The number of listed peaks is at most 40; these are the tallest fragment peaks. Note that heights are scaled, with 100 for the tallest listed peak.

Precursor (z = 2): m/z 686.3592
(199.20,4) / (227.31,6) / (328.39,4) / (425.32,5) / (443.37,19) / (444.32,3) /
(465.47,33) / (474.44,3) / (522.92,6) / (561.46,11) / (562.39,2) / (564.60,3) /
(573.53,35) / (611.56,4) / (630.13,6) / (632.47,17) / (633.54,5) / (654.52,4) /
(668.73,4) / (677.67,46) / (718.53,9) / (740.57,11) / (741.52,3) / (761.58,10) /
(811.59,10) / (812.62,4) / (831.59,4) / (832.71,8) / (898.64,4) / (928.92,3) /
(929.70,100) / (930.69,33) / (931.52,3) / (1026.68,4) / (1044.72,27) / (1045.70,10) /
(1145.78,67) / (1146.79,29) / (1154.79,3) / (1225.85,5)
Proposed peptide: LITDPAEASQQAK (very high, 99%)
Modifications: none | Molecular formula: C58H98N16O22 | Calculated monoisotopic mass: 1370.7042 Da | Precursor mass error: -0.2 ppm | Explained intensity: 93% | Bonds covered: 11 of 12 | Precursor neutral mass: 1370.704 Da
Interpreted peaks:
(199.20,4) <unknown> / (227.31,6) <b2> / (328.39,4) <unknown> / (425.32,5) <b4-18> / (443.37,19) <b4> / (444.32,3) <b4 13C> /
(465.47,33) <y9(2+)> / (474.44,3) <y4> / (522.92,6) <y10(2+)> / (561.46,11) <y5> / (562.39,2) <y5 13C> / (564.60,3) <y11-18(2+)> /
(573.53,35) <y11(2+)> / (611.56,4) <b6> / (630.13,6) <y12(2+)> / (632.47,17) <y6> / (633.54,5) <y6 13C> / (654.52,4) <unknown> /
(668.73,4) <unknown> / (677.67,46) <parent-18(2+)> / (718.53,9) <unknown> / (740.57,11) <b7> / (741.52,3) <b7 13C> / (761.58,10) <y7> /
(811.59,10) <b8> / (812.62,4) <b8 13C> / (831.59,4) <unknown> / (832.71,8) <y8> / (898.64,4) <b9> / (928.92,3) <unknown> /
(929.70,100) <y9> / (930.69,33) <y9 13C> / (931.52,3) <unknown> / (1026.68,4) <unknown> / (1044.72,27) <y10> / (1045.70,10) <y10 13C> /
(1145.78,67) <y11> / (1146.79,29) <y11 13C> / (1154.79,3) <b11> / (1225.85,5) <b12>

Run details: Sample source (organism): Selaginella moellendorffii. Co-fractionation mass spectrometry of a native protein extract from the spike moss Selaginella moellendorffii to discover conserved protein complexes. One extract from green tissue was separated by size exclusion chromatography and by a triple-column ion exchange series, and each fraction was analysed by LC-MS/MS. Experimental condition: run type: fraction series; material: green tissue; extract: native protein extract, size exclusion chromatography; fraction: SEC fraction 26. The proteins were cleaved with trypsin. The mass spectrometer was Orbitrap Fusion Lumos. The fragment scans are low resolution (about ±0.5 m/z).